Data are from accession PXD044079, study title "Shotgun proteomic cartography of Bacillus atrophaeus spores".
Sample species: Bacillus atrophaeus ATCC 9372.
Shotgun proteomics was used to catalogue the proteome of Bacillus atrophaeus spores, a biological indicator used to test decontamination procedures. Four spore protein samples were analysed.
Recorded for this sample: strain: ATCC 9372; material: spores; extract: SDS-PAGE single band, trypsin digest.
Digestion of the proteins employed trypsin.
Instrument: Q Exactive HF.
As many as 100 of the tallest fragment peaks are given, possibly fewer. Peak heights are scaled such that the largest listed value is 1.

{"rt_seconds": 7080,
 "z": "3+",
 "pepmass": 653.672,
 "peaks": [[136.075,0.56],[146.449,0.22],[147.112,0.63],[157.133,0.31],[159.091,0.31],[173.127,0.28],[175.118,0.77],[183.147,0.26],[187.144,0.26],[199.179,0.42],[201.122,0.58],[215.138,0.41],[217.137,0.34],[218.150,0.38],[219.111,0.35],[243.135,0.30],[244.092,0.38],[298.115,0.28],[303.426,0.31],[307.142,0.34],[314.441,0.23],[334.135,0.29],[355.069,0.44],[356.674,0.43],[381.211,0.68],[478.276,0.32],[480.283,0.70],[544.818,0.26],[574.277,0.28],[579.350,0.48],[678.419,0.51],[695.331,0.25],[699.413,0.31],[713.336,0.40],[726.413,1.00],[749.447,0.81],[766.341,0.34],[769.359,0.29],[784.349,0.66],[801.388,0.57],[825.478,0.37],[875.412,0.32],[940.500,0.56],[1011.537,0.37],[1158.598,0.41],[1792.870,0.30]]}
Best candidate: QWITNSAFADVFVVYAK [0.99]
Calculated mass: 1957.9938 Da
Cleavages seen: 10 of 16
Source protein: FAD dependent acyl-CoA dehydrogenase (BATR1942_14330, A0ABN3ZFG1)
Organism: Bacillus atrophaeus
Fragment matches: {"y6": 726.413, "y4": 480.283, "y3": 381.211, "b7-NH3": 784.349, "y1": 147.112, "y2-NH3": 201.122, "b7": 801.388, "immonium Y": 136.075, "y8": 940.500, "y5": 579.350, "int. IT": 215.138, "y10": 1158.598, "b6-NH3": 713.336, "y2": 218.150, "y9": 1011.537, "y7": 825.478, "int. AF": 219.111, "immonium W": 159.091, "b2-NH3": 298.115, "int. IT-CO": 187.144}